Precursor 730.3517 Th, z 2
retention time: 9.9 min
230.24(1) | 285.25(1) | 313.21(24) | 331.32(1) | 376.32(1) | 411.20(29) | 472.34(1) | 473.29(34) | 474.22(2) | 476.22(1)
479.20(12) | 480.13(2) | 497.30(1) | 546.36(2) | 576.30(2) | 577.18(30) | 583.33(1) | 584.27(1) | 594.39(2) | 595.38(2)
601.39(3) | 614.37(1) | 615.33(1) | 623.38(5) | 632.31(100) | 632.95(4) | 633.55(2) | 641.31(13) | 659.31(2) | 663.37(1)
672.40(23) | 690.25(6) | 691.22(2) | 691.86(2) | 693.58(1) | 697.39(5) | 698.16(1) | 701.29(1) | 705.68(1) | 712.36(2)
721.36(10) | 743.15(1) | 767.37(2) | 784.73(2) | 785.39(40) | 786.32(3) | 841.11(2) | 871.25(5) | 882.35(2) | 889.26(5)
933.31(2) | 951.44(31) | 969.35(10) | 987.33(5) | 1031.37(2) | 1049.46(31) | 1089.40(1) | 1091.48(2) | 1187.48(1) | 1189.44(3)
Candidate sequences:
* [TMT6plex]-T[Phospho]PS[Phospho]PSQPK[TMT6plex] (toss-up)
* [TMT6plex]-T[Phospho]PSPS[Phospho]QPK[TMT6plex] (toss-up)
Same sequence; the site is what is uncertain.
Ion assignments (first sequence): 785.39 (y5), 473.29 (y2), 951.44 (y7-H3PO4), 1049.46 (y7), 577.18 (b3-H3PO4), 411.20 (b1), 721.36 (prec-H2O++), 969.35 (b6-H2O), 987.33 (b6), 889.26 (b6-H3PO4), 786.32 (y5 M+1), 601.39 (y3), 474.22 (y2 M+1)

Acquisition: Organism: Homo sapiens. Sample details: strain: HEK293T; material: cells; extract: phosphopeptide enrichment (Fe-NTA); fraction: 2. The digestion used trypsin. The fragmentation method was CID, and the measurements were made on Orbitrap Fusion Lumos. Fragment tolerance: 0.5 m/z.